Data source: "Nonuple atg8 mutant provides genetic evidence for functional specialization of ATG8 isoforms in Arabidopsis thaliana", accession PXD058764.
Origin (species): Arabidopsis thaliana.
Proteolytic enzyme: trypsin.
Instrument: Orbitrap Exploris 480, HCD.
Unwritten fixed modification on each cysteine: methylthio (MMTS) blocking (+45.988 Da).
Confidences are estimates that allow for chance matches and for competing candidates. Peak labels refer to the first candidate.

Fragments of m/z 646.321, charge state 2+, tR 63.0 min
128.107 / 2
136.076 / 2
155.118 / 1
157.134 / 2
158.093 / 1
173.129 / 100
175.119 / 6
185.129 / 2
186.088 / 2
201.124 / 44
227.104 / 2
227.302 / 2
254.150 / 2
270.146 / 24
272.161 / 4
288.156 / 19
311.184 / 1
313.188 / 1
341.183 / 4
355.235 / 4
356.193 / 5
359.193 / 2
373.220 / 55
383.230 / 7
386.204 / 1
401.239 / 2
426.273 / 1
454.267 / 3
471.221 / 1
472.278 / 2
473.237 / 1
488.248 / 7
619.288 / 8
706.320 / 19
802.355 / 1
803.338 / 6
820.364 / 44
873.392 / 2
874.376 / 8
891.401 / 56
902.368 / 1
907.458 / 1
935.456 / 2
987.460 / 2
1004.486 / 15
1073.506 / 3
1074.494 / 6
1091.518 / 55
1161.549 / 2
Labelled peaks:
175.119 → y1+ +R
373.220 → y3+ +PT
488.248 → y4+ +D
619.288 → y5+ +M
706.320 → y6+ +S
820.364 → y7+ +N
891.401 → y8+ +A
1004.486 → y9+ +L
1091.518 → y10+ +S
201.124 → b2+ +SI
288.156 → b3+ +S
401.239 → b4+ +L
472.278 → b5+ +A
158.093 → y1-NH3+
356.193 → y3-NH3+
471.221 → y4-NH3+
802.355 → y7-H2O+
803.338 → y7-NH3+
873.392 → y8-H2O+
874.376 → y8-NH3+
987.460 → y9-NH3+
1073.506 → y10-H2O+
1074.494 → y10-NH3+
270.146 → b3-H2O+
383.230 → b4-H2O+
454.267 → b5-H2O+
173.129 → a2+
157.134 → int. LA-CO
185.129 → int. LA
186.088 → int. AN
254.150 → int. SLA-H2O
272.161 → int. SLA
386.204 → int. SLAN
Peptide call: SISLANSMDPTR (99%)
Mods: none | Monoisotopic mass: 1290.6238 Da | Bonds covered: 9 of 11 | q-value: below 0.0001 | Residues the ladder does not order: S1-I2, P10-T11